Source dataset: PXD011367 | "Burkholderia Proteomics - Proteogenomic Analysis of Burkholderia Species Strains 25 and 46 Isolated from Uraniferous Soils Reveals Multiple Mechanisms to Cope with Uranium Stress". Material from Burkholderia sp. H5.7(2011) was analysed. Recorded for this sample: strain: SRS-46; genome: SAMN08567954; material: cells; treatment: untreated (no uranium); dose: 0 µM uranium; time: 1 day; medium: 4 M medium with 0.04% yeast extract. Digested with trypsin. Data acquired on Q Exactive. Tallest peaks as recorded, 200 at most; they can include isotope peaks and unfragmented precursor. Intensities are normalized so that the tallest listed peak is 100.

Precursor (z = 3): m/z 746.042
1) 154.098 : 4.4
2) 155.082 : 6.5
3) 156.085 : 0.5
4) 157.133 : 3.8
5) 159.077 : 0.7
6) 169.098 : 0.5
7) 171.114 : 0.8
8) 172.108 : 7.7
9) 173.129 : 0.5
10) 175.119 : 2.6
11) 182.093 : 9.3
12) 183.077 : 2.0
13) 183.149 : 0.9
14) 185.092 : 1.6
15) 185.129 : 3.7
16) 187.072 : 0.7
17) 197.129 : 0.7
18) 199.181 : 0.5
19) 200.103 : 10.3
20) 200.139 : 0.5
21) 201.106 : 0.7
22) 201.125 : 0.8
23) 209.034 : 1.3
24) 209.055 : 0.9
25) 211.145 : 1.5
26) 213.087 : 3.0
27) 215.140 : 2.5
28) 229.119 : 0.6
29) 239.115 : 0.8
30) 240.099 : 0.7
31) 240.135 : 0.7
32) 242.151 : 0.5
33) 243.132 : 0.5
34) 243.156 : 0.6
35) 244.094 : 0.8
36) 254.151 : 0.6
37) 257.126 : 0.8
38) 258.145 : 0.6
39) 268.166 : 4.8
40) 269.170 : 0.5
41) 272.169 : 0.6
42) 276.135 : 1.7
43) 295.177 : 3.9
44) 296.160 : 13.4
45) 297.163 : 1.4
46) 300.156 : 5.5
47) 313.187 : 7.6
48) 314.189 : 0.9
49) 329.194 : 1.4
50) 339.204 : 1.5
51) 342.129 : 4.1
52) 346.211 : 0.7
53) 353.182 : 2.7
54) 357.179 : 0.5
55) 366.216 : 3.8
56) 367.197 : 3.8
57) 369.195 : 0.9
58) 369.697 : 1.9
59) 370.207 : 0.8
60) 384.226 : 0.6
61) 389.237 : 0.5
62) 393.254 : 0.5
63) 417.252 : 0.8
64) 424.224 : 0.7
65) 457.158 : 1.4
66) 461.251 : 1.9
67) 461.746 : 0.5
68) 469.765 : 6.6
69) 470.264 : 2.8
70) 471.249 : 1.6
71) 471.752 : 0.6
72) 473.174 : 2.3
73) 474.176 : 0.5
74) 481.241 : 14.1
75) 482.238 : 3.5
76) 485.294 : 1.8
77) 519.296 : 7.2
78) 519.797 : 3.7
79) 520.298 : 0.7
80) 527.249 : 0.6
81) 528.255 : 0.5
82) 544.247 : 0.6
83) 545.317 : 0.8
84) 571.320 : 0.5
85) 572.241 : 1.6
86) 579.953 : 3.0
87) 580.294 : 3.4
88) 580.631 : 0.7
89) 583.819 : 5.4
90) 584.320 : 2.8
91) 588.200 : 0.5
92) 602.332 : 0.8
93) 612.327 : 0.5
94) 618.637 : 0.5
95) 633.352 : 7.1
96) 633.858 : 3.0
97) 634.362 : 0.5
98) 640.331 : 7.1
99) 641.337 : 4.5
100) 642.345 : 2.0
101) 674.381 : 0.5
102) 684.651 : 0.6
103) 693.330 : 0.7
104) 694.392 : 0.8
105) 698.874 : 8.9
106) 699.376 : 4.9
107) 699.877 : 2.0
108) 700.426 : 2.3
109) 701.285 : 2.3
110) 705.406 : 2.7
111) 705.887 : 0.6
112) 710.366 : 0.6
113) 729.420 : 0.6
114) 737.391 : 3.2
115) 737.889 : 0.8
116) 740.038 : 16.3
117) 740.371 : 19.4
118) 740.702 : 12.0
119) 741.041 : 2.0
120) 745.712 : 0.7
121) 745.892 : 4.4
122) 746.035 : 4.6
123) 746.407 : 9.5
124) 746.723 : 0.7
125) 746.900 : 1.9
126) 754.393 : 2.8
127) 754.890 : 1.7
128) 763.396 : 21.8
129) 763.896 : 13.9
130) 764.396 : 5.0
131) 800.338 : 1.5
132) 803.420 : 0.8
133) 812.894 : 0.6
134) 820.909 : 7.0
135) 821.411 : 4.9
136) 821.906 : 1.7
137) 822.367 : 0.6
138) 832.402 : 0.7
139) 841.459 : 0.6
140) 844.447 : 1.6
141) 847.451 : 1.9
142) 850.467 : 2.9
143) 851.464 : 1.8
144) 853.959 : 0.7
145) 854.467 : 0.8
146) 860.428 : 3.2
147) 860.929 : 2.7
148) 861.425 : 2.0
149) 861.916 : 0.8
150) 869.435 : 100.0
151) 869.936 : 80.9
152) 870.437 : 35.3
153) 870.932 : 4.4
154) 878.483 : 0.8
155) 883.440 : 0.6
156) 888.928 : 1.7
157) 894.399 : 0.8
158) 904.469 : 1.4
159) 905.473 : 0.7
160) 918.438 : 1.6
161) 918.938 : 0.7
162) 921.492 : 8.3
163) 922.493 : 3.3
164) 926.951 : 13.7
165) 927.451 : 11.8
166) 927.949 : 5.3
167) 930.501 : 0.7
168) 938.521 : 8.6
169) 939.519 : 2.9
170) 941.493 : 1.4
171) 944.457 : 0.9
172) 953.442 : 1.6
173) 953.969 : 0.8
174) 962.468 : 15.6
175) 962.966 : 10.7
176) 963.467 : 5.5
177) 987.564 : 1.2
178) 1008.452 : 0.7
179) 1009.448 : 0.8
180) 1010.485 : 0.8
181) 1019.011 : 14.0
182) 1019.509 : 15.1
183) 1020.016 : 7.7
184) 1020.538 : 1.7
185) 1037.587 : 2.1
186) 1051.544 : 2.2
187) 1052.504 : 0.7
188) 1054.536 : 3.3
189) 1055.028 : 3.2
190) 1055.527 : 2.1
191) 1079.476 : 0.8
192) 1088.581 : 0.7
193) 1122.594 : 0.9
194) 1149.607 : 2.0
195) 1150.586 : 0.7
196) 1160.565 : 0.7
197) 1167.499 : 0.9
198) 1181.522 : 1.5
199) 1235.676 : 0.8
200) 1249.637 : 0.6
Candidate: QALADPDEMVEVPGLGERGPR [99%]
Formula: C94H154N28O33S
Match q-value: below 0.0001
Observed mass: 2235.104 Da
Stretches of unproven order: G14-E17
Ion assignments:
int. PG: 155.082
int. PG isotope: 156.085
int. AL-CO: 157.133
int. AD-CO: 159.077
int. GL: 171.114
a2+: 172.108
y1+: 175.119
b2-H2O+: 182.093
b2-NH3+: 183.077
int. DP-CO: 185.092
int. AL: 185.129
int. AD: 187.072
int. VP: 197.129
b2+: 200.103
b2+ isotope: 201.106
int. VE-CO: 201.125
int. DP: 213.087
int. VE: 229.119
int. VPG: 254.151
int. PGL: 268.166
int. PGL isotope: 269.170
y2+: 272.169
b3-H2O+: 295.177
b3-NH3+: 296.160
b3-NH3+ isotope: 297.163
int. LAD: 300.156
b3+: 313.187
b3+ isotope: 314.189
y3+: 329.194
int. PDE: 342.129
int. GLGE: 357.179
b4-H2O+: 366.216
b4-NH3+: 367.197
b4+: 384.226
int. DPDE: 457.158
y9-NH3++: 461.251
y9++: 469.765
y9++ isotope: 470.264
int. PDEM: 473.174
int. PDEM isotope: 474.176
b5-H2O+: 481.241
y4+: 485.294
y10++: 519.296
y10++ isotope: 519.797
y10++ 2nd isotope: 520.298
int. PDEMV: 572.241
y11++: 583.819
y11++ isotope: 584.320
y12++: 633.352
y12++ isotope: 633.858
y12++ 2nd isotope: 634.362
y13++: 698.874
y13++ isotope: 699.376
y13++ 2nd isotope: 699.877
int. PDEMVE: 701.285
p-H2O+++: 740.038
p-H2O+++ isotope: 740.371
p-H2O+++ 2nd isotope: 740.702
p-H2O+++ 3rd isotope: 741.041
y14-H2O++: 754.393
y14-H2O++ isotope: 754.890
y14++: 763.396
y14++ isotope: 763.896
y14++ 2nd isotope: 764.396
y15++: 820.909
y15++ isotope: 821.411
y15++ 2nd isotope: 821.906
b8-H2O+: 822.367
y8+: 841.459
y16-H2O++: 860.428
y16-H2O++ isotope: 860.929
y16-H2O++ 2nd isotope: 861.425
y16++: 869.435
y16++ isotope: 869.936
y16++ 2nd isotope: 870.437
y16++ 3rd isotope: 870.932
y17-NH3++: 918.438
y17-NH3++ isotope: 918.938
y9-NH3+: 921.492
y9-NH3+ isotope: 922.493
y17++: 926.951
y17++ isotope: 927.451
y17++ 2nd isotope: 927.949
y9+: 938.521
y9+ isotope: 939.519
y18++: 962.468
y18++ isotope: 962.966
y18++ 2nd isotope: 963.467
y19++: 1019.011
y19++ isotope: 1019.509
y19++ 2nd isotope: 1020.016
y10+: 1037.587
y20++: 1054.536
y20++ isotope: 1055.028
y20++ 2nd isotope: 1055.527
y11-NH3+: 1149.607
b11-H2O+: 1181.522